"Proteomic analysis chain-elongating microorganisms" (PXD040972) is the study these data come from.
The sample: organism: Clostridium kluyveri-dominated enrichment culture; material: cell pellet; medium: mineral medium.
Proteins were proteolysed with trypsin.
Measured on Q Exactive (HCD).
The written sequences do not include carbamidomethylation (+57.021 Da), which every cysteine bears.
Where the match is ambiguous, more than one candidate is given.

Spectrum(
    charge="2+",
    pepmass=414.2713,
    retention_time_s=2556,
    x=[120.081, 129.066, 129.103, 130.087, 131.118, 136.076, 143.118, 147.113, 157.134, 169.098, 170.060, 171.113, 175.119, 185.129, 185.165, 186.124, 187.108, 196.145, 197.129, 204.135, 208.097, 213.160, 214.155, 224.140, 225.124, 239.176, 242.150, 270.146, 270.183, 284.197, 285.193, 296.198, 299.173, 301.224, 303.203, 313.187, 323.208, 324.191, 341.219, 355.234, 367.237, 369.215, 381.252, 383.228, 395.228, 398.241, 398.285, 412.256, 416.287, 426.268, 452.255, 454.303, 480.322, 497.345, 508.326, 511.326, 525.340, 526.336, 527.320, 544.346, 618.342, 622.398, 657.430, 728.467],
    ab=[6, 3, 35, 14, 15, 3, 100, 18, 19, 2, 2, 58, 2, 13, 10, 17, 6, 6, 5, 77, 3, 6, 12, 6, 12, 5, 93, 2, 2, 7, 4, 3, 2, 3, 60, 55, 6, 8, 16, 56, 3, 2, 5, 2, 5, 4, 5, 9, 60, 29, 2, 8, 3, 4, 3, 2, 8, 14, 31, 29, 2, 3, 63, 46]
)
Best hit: VALQLVGK, probability 0.99
Modified residues: none
Chemical formula: C38H70N10O10
Monoisotopic mass: 826.5276 Da
Error: +0.5 ppm
Share of listed intensity explained: 87%
Bonds covered: 7 of 7
Order not fixed by the main ion series: none
Marked peaks:
- y1-H2O, 129.103
- y1-NH3, 130.087
- a2, 143.118
- y1, 147.113
- internal AL-CO, 157.134
- b2, 171.113
- internal AL, 185.129
- internal LV-CO, 185.165
- y2-H2O, 186.124
- y2-NH3, 187.108
- y2, 204.135
- internal LV, 213.160
- internal LQ-CO, 214.155
- internal LQ, 242.150
- internal LVG, 270.183
- b3, 284.197
- y3-H2O, 285.193
- y3, 303.203
- internal ALQ, 313.187
- internal QLV, 341.219
- internal LQL, 355.234
- b4-NH3, 395.228
- internal QLVG, 398.241
- b4, 412.256
- y4, 416.287
- internal ALQL, 426.268
- internal LQLV, 454.303
- a5, 497.345
- b5, 525.340
- y5-NH3, 527.320
- y5, 544.346
- y6, 657.430
- y7, 728.467